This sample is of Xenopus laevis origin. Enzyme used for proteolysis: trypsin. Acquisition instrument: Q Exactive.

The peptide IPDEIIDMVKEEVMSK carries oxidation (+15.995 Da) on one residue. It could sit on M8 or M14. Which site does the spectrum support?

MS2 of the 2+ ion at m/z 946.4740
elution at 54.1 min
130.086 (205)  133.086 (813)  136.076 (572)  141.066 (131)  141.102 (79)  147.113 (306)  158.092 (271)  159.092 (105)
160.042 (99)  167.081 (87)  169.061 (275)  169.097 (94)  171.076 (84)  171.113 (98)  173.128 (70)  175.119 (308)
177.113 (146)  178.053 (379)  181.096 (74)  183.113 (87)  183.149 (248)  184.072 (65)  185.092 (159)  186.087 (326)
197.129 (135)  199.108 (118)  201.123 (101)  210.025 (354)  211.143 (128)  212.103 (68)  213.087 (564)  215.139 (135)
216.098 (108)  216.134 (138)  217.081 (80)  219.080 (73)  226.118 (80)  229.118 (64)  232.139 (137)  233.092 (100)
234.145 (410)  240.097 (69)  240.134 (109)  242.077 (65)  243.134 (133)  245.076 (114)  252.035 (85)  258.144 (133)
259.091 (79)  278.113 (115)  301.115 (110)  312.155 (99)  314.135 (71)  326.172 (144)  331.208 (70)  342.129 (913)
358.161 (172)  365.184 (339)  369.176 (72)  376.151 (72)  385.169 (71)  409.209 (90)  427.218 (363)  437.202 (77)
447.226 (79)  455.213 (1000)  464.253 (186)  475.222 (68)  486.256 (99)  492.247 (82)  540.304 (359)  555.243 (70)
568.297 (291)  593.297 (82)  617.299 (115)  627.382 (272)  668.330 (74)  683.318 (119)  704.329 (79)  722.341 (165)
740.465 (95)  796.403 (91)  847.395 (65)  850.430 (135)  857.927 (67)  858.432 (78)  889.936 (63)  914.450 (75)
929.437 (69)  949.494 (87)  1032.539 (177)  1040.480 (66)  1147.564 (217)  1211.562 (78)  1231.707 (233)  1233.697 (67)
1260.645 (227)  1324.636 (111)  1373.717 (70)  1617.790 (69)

It is M8, and not M14, that fits y3 at 365.184, y4 at 464.253 and y6 at 722.341. The position is M8, as in IPDEIIDM[Oxidation]VKEEVMSK.

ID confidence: 0.99
Peaks accounted for: [(130.09, "y1-17"), (147.11, "y1"), (183.15, "a2"), (211.14, "b2"), (216.13, "y2-18"), (234.15, "y2"), (326.17, "b3"), (342.13, "PDE internal"), (358.16, "DEI internal"), (365.18, "y3"), (376.15, "IDM[Oxidation] internal"), (427.22, "a4"), (437.20, "b4-18"), (447.23, "y4-17"), (455.21, "b4"), (464.25, "y4"), (475.22, "IDM[Oxidation]V internal"), (486.26, "VKEE internal"), (540.30, "a5"), (568.30, "b5"), (593.30, "y5"), (683.32, "PDEIID internal"), (704.33, "y6-18"), (722.34, "y6"), (796.40, "b7"), (850.43, "y7"), (857.93, "y15-64(2+)"), (858.43, "y15-64(2+)+i"), (889.94, "y15(2+)"), (949.49, "y8"), (1032.54, "y9-64"), (1147.56, "y10-64"), (1211.56, "y10"), (1260.65, "y11-64"), (1324.64, "y11")]